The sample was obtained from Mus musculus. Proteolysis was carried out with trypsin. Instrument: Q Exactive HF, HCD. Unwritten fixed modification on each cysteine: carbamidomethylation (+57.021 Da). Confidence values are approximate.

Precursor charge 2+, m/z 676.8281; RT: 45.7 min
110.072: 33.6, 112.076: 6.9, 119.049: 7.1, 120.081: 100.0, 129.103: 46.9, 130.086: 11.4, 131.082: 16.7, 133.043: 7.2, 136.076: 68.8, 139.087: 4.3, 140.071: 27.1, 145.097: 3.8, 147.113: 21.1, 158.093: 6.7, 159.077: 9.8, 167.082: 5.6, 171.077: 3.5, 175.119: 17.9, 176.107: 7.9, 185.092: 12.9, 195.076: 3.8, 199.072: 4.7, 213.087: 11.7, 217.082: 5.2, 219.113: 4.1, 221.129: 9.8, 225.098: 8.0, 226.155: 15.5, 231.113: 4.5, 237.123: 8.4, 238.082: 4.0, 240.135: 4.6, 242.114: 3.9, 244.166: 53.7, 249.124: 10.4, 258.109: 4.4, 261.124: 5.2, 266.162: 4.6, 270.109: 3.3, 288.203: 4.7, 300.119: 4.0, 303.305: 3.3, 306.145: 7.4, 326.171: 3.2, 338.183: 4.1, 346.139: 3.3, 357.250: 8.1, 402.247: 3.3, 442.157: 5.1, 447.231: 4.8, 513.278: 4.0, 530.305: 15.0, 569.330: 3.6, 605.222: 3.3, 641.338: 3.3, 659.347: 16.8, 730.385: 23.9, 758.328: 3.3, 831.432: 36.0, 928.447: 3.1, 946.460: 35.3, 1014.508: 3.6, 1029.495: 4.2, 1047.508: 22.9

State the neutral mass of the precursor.
By the relation M = (m/z − 1.00728) × 2, M is 1351.642 Da.

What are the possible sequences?
SAFTDTAEQNIR (99%)

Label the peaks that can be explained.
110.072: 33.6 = ?, 112.076: 6.9 = ?, 119.049: 7.1 = ?, 120.081: 100.0 = F immonium, 129.103: 46.9 = ?, 130.086: 11.4 = ?, 131.082: 16.7 = a2, 133.043: 7.2 = ?, 136.076: 68.8 = ?, 139.087: 4.3 = ?, 140.071: 27.1 = ?, 145.097: 3.8 = ?, 147.113: 21.1 = ?, 158.093: 6.7 = y1-NH3, 159.077: 9.8 = b2, 167.082: 5.6 = ?, 171.077: 3.5 = ?, 175.119: 17.9 = y1, 176.107: 7.9 = ?, 185.092: 12.9 = ?, 195.076: 3.8 = ?, 199.072: 4.7 = int(TD-H2O), 213.087: 11.7 = ?, 217.082: 5.2 = int(TD), 219.113: 4.1 = int(AF), 221.129: 9.8 = int(FT-CO), 225.098: 8.0 = ?, 226.155: 15.5 = ?, 231.113: 4.5 = int(FT-H2O), 237.123: 8.4 = ?, 238.082: 4.0 = ?, 240.135: 4.6 = ?, 242.114: 3.9 = ?, 244.166: 53.7 = ?, 249.124: 10.4 = int(FT), 258.109: 4.4 = int(EQ), 261.124: 5.2 = ?, 266.162: 4.6 = ?, 270.109: 3.3 = ?, 288.203: 4.7 = y2, 300.119: 4.0 = ?, 303.305: 3.3 = ?, 306.145: 7.4 = b3, 326.171: 3.2 = ?, 338.183: 4.1 = ?, 346.139: 3.3 = ?, 357.250: 8.1 = ?, 402.247: 3.3 = y3, 442.157: 5.1 = ?, 447.231: 4.8 = ?, 513.278: 4.0 = y4-NH3, 530.305: 15.0 = y4, 569.330: 3.6 = ?, 605.222: 3.3 = ?, 641.338: 3.3 = y5-H2O, 659.347: 16.8 = y5, 730.385: 23.9 = y6, 758.328: 3.3 = ?, 831.432: 36.0 = y7, 928.447: 3.1 = y8-H2O, 946.460: 35.3 = y8, 1014.508: 3.6 = ?, 1029.495: 4.2 = y9-H2O, 1047.508: 22.9 = y9

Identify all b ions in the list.
b2 and b3.

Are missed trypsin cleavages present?
None were missed.